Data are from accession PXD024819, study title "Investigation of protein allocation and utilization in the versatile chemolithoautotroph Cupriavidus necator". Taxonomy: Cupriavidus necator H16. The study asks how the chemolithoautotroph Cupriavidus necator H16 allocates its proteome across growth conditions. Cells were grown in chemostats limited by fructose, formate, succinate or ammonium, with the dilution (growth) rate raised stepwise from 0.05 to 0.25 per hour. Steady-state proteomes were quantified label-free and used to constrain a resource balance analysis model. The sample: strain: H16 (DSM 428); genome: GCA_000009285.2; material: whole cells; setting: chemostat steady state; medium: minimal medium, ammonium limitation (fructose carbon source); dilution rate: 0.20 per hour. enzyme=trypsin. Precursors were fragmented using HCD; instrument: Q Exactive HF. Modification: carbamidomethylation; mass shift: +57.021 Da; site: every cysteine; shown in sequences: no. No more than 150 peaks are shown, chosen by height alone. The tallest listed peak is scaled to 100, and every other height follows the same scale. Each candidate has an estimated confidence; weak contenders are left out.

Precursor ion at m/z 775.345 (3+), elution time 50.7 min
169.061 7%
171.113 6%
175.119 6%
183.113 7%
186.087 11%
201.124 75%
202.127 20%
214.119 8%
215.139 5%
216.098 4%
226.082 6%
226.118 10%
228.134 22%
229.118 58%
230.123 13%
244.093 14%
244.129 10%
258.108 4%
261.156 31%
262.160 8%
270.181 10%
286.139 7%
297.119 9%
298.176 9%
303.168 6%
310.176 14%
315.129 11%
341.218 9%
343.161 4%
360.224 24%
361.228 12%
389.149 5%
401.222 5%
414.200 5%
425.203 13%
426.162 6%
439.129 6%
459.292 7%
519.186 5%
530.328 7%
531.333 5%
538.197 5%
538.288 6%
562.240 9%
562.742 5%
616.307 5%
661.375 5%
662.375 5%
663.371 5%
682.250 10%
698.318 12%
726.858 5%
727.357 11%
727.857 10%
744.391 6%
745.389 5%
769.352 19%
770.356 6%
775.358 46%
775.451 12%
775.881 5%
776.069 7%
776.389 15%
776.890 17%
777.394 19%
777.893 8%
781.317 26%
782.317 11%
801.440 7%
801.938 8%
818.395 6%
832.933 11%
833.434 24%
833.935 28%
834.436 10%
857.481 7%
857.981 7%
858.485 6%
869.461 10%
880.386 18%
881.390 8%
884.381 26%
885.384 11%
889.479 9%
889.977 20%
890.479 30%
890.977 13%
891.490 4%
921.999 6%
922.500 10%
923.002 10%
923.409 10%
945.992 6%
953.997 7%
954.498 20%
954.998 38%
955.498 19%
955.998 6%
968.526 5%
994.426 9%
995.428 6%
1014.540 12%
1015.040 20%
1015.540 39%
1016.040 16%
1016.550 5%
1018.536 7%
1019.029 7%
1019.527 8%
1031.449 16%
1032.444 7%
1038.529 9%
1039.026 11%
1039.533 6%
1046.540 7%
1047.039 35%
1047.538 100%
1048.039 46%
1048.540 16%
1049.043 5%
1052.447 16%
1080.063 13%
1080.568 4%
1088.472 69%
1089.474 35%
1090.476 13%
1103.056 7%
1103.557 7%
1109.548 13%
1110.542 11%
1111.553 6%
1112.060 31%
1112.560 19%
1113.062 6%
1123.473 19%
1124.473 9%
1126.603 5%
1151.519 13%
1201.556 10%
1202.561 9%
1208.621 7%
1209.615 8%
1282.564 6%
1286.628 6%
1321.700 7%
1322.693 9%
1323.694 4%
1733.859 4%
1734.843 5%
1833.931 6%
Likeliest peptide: DKCDYVVNELGFDACIDYK
Estimated confidence: 0.99
Mods: only the fixed ones
Theoretical neutral mass: 2323.0137 Da
Species: Cupriavidus necator
Explained peaks:
  226.118 b2-H2O
  244.129 b2
  310.176 y2
  343.161 int. VNE
  389.149 int. CID
  414.200 int. NELG
  425.203 y3
  439.129 int. CDY
  519.186 b4
  538.197 int. CDYV
  538.288 y4
  562.240 b9++
  562.742 b9++ isotope
  682.250 b5
  698.318 y5
  769.352 y6
  770.356 y6 isotope
  781.317 b6
  782.317 b6 isotope
  880.386 b7
  881.390 b7 isotope
  884.381 y7
  885.384 y7 isotope
  994.426 b8
  995.428 b8 isotope
  1031.449 y8
  1032.444 y8 isotope
  1088.472 y9
  1089.474 y9 isotope
  1090.476 y9 2nd isotope
  1123.473 b9
  1124.473 b9 isotope
  1201.556 y10
  1202.561 y10 isotope
Apparently also in the isolation window: TTLIGAMLVNKGEADGMICGTVSNTAAHLR, 4+, precursor 776.14. Ions: y1 175.119, y8 869.461, y9 968.526, y11 1126.603, y12 1286.628